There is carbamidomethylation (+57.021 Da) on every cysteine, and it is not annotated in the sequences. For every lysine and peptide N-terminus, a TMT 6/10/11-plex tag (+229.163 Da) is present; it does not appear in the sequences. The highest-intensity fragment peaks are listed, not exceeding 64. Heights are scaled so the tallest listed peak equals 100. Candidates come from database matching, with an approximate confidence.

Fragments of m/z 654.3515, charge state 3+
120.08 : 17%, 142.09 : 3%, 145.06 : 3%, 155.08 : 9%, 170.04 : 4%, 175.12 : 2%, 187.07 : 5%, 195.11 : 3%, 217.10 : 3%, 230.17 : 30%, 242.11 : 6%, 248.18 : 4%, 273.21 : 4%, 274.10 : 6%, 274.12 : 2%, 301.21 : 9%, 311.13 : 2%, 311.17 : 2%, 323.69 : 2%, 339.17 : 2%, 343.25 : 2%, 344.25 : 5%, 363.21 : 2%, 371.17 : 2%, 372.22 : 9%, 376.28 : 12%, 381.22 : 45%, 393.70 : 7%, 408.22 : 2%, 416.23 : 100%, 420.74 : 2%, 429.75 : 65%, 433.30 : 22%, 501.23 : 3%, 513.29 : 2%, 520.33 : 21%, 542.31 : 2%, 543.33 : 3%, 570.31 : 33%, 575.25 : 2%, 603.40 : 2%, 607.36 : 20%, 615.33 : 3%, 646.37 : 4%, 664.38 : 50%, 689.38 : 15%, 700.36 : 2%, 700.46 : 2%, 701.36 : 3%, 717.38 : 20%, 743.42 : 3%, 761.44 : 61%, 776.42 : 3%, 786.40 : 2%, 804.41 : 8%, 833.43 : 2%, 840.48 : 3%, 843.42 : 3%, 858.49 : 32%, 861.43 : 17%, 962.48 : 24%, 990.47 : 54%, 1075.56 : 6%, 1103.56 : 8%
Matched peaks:
  376.28 y1
  433.30 y2
  520.33 y3
  607.36 y4
  664.38 y5
  761.44 y6
  381.22 y6(2+)
  858.49 y7
  429.75 y7(2+)
  301.21 b1
  416.23 b2
  513.29 b3
  570.31 b4
  717.38 b5
  804.41 b6
  861.43 b7
  990.47 b8
  1103.56 b9
  646.37 y5-H2O
  323.69 y5-H2O(2+)
  743.42 y6-H2O
  372.22 y6-H2O(2+)
  840.48 y7-H2O
  420.74 y7-H2O(2+)
  786.40 b6-H2O
  843.42 b7-H2O
  273.21 a1
  542.31 a4
  689.38 a5
  776.42 a6
  833.43 a7
  962.48 a8
  1075.56 a9
  145.06 int. SG
  155.08 int. PG
  187.07 int. GE
  195.11 int. PP
  242.11 int. PGS
  274.10 int. SGE
  339.17 int. PPGS
  575.25 int. PGFSGE
  120.08 immonium F
  230.17 cleaved tag
Peptide call: ADPGFSGELPPGSSGK
Match confidence: 0.99
Other possibilities: n/a
Formula: C81[13C]8H139N19[15N]2O28
Precursor error: +1.0 ppm
Cleavages seen: 15 of 15
Protein: G protein-regulated inducer of neurite outgrowth 1 (Gprin1, A0A8I6AJM0)
Protein positions: 233-248
Organism: Rattus norvegicus

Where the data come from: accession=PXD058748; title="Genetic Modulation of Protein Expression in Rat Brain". organism=Rattus norvegicus. Conditions of this sample: material: whole brain. Cleavage enzyme: trypsin. Data were collected with HCD fragmentation on Orbitrap Fusion.